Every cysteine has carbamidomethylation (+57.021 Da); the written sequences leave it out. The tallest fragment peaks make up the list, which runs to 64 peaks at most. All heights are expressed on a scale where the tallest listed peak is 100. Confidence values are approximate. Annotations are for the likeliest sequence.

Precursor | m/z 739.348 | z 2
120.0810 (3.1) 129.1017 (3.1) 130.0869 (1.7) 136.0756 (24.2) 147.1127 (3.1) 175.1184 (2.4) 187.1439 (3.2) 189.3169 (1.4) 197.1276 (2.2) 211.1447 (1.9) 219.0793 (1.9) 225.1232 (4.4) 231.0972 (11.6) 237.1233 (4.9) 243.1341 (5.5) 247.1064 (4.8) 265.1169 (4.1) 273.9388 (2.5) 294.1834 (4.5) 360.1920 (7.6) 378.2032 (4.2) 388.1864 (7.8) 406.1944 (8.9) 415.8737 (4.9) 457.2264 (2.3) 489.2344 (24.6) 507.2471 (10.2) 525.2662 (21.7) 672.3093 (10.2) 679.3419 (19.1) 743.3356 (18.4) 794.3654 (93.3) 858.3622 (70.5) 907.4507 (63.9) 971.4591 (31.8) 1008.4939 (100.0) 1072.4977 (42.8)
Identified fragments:
  120.08 Imm-F
  129.10 y1-H2O
  130.09 y1-NH3
  136.08 Imm-Y
  147.11 y1
  219.08 internal-AM[+15.9949]
  225.12 b2-H2O
  237.12 internal-TY-CO
  243.13 b2
  247.11 internal-TY-H2O
  265.12 internal-TY
  294.18 y2
  378.20 a3
  388.19 b3-H2O
  406.19 b3
  489.23 b4-H2O
  507.25 b4
  525.27 y5
  672.31 y6
  679.34 y7-CH4SO
  743.34 y7
  794.37 y8-CH4SO
  858.36 y8
  907.45 y9-CH4SO
  971.46 y9
  1008.49 y10-CH4SO
  1072.50 y10
Matches:
* [+27.9949]-LTYTLDAM[+15.9949]SGSFK (prob. 0.85)
Modified residues: formylation on the N-terminus and oxidation on M8; Elemental formula: C65H100N14O23S; Explained intensity: 94%; Bonds covered: 9 of 12; Order not shown by the fragments: L1-T2, S9-S11

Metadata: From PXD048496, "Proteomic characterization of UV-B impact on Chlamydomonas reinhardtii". Species of origin: Chlamydomonas reinhardtii. Sample conditions: material: cells, membrane-enriched pellet; treatment: UV-B; time: 16 h; medium: High Salt Medium. The proteins had been digested by trypsin. The mass spectrometer used for acquisition was Q Exactive HF.